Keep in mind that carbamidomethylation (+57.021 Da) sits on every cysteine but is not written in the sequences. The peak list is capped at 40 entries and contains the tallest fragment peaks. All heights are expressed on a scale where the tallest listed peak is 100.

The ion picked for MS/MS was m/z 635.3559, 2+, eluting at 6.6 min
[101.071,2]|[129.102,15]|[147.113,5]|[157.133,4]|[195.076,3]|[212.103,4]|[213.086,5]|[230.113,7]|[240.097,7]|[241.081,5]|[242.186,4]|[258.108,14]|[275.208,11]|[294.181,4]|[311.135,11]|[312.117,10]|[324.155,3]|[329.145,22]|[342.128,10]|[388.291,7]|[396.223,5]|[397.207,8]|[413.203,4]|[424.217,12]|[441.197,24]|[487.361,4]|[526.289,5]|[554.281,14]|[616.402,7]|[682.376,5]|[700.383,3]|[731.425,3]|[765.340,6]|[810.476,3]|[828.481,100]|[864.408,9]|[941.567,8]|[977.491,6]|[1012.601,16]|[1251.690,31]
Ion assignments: [(147.113, "y1 +K"), (275.208, "y2 +K"), (388.291, "y3 +I"), (487.361, "y4 +V"), (616.402, "y5 +E"), (731.425, "y6 +D"), (828.481, "y7 +P"), (941.567, "y8 +I"), (1012.601, "y9 +A"), (258.108, "b2 +QE"), (329.145, "b3 +A"), (129.102, "y1-H2O"), (810.476, "y7-H2O"), (240.097, "b2-H2O"), (241.081, "b2-NH3"), (311.135, "b3-H2O"), (312.117, "b3-NH3"), (424.217, "b4-H2O"), (765.340, "b7-H2O"), (864.408, "b8-H2O"), (977.491, "b9-H2O"), (101.071, "a1"), (230.113, "a2"), (213.086, "int. PD"), (242.186, "int. IK"), (342.128, "int. PDE"), (397.207, "int. AIPD"), (441.197, "int. PDEV"), (554.281, "int. PDEVI"), (682.376, "int. PDEVIK")]
Hits: {"QEAIPDEVIKK": 0.99}
Modifications: none
Molecular formula: C56H96N14O19
Mass error: -0.3 ppm
Intensity explained: 85%
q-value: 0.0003
Measured neutral mass: 1268.697 Da
Residues the ladder does not order: Q1-E2

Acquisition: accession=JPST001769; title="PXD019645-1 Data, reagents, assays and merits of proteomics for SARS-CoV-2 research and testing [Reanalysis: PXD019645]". Digested with trypsin. What were the spectra measured on? Orbitrap Fusion Lumos.